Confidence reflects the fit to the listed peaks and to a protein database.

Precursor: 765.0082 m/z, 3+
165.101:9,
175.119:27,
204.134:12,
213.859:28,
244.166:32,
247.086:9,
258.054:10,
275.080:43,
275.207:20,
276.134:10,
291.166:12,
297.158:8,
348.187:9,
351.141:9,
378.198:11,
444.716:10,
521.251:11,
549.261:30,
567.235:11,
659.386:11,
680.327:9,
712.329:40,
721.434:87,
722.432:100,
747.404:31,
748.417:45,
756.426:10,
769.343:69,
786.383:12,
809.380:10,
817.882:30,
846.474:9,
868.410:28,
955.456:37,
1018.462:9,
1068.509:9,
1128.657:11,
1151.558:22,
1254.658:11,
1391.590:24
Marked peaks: 204.134 y2, 291.166 y3, 378.198 y4, 549.261 y6, 712.329 y7, 769.343 y8, 868.410 y9, 955.456 y10, 817.882 y16^2+, 275.080 b2, 258.054 b2-NH3, 247.086 a2, 567.235 int PNHAM[Oxidation]
Hits:
* NC[Carbamidomethyl]NGNVPNHAM[Oxidation]LSVGYGNSSGK	90%
PTMs: carbamidomethylation on C2 and oxidation on M11; Calculated mass: 2292.0012 Da; Matched intensity: 37%; Protein: Peptidase C1A papain C-terminal domain-containing protein (DPMN_152317, A0A9D4FH91); Residues: 86-107; Protein's organism: Dreissena polymorpha; Measured neutral mass: 2292.003 Da; Residues whose order the peaks leave open: N1-C2, N3-V6, P7-L12, G17-N18, G21-K22

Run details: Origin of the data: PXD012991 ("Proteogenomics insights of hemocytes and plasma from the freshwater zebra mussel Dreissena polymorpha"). Organism of origin: Dreissena polymorpha. The proteins had been digested by trypsin. Measurements were performed with Q Exactive as the instrument.